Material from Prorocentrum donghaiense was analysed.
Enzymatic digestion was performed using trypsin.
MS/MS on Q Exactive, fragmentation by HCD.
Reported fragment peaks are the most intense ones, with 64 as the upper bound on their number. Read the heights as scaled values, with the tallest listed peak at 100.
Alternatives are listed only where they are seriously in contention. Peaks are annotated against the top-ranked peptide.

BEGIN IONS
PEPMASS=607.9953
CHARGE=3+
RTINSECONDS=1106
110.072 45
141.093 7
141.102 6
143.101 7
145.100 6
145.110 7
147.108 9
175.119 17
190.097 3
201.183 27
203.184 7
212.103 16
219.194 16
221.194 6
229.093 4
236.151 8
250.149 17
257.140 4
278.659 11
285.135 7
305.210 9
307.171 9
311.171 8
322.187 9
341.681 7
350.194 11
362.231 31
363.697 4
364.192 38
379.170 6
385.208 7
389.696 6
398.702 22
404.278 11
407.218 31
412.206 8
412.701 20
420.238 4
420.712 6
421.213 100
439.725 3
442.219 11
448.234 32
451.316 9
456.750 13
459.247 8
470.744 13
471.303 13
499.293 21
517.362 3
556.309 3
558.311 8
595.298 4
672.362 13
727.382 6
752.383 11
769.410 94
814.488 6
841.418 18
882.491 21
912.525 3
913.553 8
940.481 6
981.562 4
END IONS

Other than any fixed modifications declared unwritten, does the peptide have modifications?
Yes, as follows: an iTRAQ 8-plex tag on the N-terminus.

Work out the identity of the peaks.
175.119  y(1) +R
322.187  y(2) +F
459.247  y(3) +H
558.311  y(4) +V
672.362  y(5) +N
769.410  y(6) +P
385.208  y(6)(2+)
882.491  y(7) +I
981.562  y(8) +V
362.231  b(1) +[+304.2054]-G
499.293  b(2) +H
250.149  b(2)(2+)
556.309  b(3) +G
278.659  b(3)(2+)
307.171  b(4)(2+) +G
727.382  b(5) +N
364.192  b(5)(2+)
841.418  b(6) +N
421.213  b(6)(2+)
940.481  b(7) +V
470.744  b(7)(2+)
442.219  y(3)-NH3
752.383  y(6)-NH3
412.206  b(6)-H2O(2+)
412.701  b(6)-NH3(2+)
471.303  a(2)
212.103  int. PN
229.093  int. NN
257.140  int. HF-CO
285.135  int. HF
311.171  int. PNV
595.298  int. PNVHF
110.072  imm. H
305.210  intact tag

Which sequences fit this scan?
[+304.2054]-GHGGNNVIPNVHFR, almost certain, 99%